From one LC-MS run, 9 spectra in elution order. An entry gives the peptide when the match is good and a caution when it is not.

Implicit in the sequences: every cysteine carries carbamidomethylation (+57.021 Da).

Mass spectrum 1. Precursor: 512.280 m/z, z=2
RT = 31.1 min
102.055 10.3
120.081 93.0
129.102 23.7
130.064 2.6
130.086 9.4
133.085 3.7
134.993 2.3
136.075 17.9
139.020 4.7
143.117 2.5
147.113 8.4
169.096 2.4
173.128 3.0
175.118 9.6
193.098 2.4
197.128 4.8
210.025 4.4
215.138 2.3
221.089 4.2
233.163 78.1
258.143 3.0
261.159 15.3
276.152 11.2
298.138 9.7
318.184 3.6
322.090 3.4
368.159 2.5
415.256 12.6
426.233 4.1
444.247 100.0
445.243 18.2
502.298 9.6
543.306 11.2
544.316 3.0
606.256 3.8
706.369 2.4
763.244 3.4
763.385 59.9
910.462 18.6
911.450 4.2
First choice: LFGYVPAEK
Confidence: almost certain
Neutral mass: 1022.545 Da
Assigned peaks: [(102.055, "imm. E"), (120.081, "imm. F"), (129.102, "y1-H2O"), (130.086, "y1-NH3"), (136.075, "imm. Y"), (147.113, "y1"), (169.096, "internal PA"), (193.098, "internal GY-CO"), (197.128, "internal VP"), (221.089, "internal GY"), (233.163, "a2"), (258.143, "y2-H2O"), (261.159, "b2"), (276.152, "y2"), (298.138, "internal PAE"), (318.184, "b3"), (368.159, "internal FGY"), (426.233, "y4-H2O"), (444.247, "y4"), (543.306, "y5"), (706.369, "y6"), (763.385, "y7"), (910.462, "y8")]

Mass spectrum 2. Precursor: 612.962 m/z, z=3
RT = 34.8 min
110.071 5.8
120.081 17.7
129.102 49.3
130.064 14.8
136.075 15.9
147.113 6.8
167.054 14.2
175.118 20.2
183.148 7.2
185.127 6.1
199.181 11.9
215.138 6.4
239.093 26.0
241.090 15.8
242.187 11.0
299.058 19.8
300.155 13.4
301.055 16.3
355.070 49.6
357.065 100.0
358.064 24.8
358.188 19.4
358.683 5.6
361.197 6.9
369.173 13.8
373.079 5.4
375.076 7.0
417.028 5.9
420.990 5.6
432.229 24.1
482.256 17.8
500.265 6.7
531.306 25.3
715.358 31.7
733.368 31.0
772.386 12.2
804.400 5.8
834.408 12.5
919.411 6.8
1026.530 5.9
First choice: none found
Neutral mass: 1835.864 Da

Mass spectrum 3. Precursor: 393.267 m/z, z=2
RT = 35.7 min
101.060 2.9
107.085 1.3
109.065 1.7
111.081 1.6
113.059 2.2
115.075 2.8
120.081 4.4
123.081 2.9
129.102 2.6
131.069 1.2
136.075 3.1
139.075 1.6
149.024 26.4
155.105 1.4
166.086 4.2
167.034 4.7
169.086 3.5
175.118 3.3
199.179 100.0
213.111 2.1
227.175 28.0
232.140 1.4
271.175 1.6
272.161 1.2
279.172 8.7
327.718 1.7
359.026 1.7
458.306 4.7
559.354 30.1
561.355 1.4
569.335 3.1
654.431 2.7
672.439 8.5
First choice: ILTGLLR
Confidence: about even
Could also be: ILTGILR [about even]
Neutral mass: 784.519 Da
Assigned peaks (best match): [(175.118, "y1"), (199.179, "a2"), (227.175, "b2"), (271.175, "y2-NH3"), (272.161, "internal LTG"), (327.718, "y6-H2O++"), (458.306, "y4"), (559.354, "y5"), (654.431, "y6-H2O"), (672.439, "y6")]

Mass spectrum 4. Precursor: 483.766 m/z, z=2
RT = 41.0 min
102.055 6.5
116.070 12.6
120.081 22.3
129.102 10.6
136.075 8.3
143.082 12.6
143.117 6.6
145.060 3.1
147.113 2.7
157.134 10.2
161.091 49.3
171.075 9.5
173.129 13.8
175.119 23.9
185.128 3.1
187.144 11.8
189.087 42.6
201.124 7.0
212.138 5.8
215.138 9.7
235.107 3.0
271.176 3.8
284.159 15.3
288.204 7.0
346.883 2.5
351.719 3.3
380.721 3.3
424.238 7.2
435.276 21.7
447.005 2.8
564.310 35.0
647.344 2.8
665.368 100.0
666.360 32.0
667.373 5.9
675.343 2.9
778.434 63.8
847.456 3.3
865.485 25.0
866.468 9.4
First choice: LTSTEFIR
Confidence: highly likely
Neutral mass: 965.517 Da
Assigned peaks: [(102.055, "imm. E"), (120.081, "imm. F"), (161.091, "internal TS-CO"), (171.075, "internal TS-H2O"), (175.119, "y1"), (187.144, "a2"), (189.087, "internal TS"), (215.138, "b2"), (271.176, "y2-NH3"), (284.159, "b3-H2O"), (288.204, "y2"), (435.276, "y3"), (564.310, "y4"), (647.344, "y5-H2O"), (665.368, "y5")]

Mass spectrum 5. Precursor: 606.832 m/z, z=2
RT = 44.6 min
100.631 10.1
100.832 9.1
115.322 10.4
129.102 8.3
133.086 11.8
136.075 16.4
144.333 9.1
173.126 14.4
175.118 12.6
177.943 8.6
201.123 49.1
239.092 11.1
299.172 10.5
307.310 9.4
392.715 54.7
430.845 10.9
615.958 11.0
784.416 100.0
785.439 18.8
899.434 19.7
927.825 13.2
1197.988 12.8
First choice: not identified
Neutral mass: 1211.649 Da

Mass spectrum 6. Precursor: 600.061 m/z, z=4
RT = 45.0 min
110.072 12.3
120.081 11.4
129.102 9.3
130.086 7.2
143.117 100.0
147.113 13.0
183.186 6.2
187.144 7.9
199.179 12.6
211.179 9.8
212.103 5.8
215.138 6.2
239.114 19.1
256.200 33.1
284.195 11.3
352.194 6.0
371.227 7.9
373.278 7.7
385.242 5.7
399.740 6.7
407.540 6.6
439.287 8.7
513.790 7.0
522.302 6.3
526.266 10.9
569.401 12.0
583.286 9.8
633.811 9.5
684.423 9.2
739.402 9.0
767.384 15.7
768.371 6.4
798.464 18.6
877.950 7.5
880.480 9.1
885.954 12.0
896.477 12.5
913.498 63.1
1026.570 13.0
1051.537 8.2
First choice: no reliable match
Neutral mass: 2396.215 Da

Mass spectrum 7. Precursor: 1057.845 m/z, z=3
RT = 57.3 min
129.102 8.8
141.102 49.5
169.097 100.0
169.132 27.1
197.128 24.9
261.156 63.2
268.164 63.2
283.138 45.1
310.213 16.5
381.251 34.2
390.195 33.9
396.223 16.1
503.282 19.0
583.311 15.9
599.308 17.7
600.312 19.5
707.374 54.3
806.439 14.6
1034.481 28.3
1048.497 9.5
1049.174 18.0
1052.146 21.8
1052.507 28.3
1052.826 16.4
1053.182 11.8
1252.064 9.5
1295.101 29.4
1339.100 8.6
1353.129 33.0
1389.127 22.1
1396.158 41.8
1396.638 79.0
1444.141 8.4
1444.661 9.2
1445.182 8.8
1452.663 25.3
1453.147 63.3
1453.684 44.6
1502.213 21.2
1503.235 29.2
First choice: unassigned
Neutral mass: 3170.513 Da

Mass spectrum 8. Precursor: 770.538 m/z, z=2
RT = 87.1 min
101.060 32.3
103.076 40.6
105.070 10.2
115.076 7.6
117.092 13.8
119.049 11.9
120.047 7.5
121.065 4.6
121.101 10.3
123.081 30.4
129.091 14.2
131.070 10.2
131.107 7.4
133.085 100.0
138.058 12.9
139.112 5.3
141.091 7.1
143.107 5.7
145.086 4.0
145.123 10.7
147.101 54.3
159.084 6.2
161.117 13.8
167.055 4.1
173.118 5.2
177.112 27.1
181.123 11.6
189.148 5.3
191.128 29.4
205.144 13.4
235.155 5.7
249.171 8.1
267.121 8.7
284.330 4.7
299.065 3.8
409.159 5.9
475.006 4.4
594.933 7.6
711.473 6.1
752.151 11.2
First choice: none found
Neutral mass: 1539.061 Da

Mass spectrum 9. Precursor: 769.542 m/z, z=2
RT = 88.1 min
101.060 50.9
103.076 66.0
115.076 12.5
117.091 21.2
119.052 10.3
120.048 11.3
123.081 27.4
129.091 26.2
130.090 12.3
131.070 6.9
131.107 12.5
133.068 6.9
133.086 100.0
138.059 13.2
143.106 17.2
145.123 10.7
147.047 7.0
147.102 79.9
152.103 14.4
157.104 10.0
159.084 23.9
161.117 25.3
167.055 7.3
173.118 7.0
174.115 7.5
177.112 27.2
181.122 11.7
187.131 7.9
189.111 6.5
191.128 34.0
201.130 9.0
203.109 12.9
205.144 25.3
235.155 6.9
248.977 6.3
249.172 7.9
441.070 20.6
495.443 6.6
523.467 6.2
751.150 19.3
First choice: unknown
Neutral mass: 1537.069 Da

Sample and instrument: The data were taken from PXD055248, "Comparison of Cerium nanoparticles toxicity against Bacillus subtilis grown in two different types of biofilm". Source species: Bacillus subtilis. Experimental condition: strain: NCIB3610. Protease for the digest: trypsin. Instrument: Q Exactive.